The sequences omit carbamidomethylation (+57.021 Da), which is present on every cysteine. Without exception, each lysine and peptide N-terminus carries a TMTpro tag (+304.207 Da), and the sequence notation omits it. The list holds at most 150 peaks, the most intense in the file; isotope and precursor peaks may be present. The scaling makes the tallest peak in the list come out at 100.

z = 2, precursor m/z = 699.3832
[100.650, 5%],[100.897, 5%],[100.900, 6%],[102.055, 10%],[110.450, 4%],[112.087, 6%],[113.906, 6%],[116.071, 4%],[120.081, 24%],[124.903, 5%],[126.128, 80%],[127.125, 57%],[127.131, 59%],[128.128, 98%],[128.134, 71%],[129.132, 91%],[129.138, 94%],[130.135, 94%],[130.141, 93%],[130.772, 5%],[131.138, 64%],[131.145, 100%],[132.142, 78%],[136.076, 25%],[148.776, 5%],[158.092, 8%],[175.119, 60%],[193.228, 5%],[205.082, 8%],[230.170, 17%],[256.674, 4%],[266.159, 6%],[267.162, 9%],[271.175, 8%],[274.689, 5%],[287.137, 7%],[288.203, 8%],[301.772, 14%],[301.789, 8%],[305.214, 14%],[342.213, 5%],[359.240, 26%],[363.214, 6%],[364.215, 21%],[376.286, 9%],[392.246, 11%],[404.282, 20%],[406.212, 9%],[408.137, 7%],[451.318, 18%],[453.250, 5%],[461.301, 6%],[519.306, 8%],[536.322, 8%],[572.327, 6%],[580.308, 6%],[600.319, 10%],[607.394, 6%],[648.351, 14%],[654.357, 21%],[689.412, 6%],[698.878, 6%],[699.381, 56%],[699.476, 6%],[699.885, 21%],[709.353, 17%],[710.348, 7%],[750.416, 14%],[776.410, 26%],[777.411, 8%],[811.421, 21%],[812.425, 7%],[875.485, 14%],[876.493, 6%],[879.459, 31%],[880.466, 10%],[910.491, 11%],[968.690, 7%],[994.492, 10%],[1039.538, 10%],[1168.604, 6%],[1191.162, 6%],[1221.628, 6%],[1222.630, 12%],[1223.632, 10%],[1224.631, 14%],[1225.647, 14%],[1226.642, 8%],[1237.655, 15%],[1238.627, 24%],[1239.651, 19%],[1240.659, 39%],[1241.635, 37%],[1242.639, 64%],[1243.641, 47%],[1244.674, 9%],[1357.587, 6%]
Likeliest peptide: VDEYVEALR
P(correct): 99%
Mass error: -0.3 ppm | Backbone bonds with an ion: 8 of 8 | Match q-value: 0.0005 | Residues the ladder does not order: none
Fragment ions: 102.055 -> immonium E; 112.087 -> immonium R-NH3; 126.128 -> tag reporter; 127.125 -> tag reporter; 127.131 -> tag reporter; 128.128 -> tag reporter; 128.134 -> tag reporter; 129.132 -> tag reporter; 129.138 -> tag reporter; 130.135 -> tag reporter; 130.141 -> tag reporter; 131.138 -> tag reporter; 131.145 -> tag reporter; 132.142 -> tag reporter; 136.076 -> immonium Y; 158.092 -> y1-NH3; 175.119 -> y1; 271.175 -> y2-NH3; 288.203 -> y2; 305.214 -> tag ion; 342.213 -> y3-NH3; 359.240 -> y3; 376.286 -> a1; 404.282 -> b1; 408.137 -> internal DEY; 519.306 -> b2; 648.351 -> b3; 699.381 -> precursor 2+; 699.885 -> precursor 2+ isotope; 750.416 -> y6; 811.421 -> b4; 812.425 -> b4 isotope; 879.459 -> y7; 880.466 -> y7 isotope; 910.491 -> b5; 994.492 -> y8; 1039.538 -> b6

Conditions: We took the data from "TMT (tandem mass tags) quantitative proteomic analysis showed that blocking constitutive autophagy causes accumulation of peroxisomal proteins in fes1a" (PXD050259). In terms of species, the sample is from Arabidopsis thaliana. Sample details: material: seedlings; medium: MS solid medium. Digested with trypsin. Spectra were recorded on Q Exactive HF using HCD fragmentation.